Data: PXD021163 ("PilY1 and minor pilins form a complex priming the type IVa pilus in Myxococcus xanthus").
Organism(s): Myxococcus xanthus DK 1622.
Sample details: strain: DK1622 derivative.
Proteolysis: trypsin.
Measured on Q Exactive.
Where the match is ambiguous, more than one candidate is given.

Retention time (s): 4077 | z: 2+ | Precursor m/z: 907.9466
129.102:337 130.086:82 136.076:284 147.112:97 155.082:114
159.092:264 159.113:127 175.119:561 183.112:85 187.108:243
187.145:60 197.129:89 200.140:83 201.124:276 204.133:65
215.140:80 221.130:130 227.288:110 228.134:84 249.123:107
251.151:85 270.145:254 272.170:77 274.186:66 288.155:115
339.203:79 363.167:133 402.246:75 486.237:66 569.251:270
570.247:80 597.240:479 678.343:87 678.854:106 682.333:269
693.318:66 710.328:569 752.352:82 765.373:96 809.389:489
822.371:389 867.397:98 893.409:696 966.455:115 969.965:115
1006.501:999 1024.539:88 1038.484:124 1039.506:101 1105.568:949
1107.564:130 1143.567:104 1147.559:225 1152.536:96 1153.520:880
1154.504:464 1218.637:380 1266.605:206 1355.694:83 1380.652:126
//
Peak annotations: {"y(1) +R": 175.119, "y(8)": 822.371, "y(9) +A": 893.409, "y(10) +I": 1006.501, "y(11) +V": 1105.568, "y(12) +L": 1218.637, "y(13) +H": 1355.694, "b(5)": 597.240, "b(6) +L": 710.328, "b(7) +V": 809.389, "b(11)": 1107.564, "a(6)": 682.333, "internal HL": 251.151, "immonium W": 159.092}
Best hit: SGWEHLVIAGGVESMSR
Match confidence: 99%
Bond coverage: 8 of 16
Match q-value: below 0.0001
Protein's organism: Myxococcus xanthus
Measured neutral mass: 1813.879 Da
Stretches of unproven order: S1-E4, V12-S16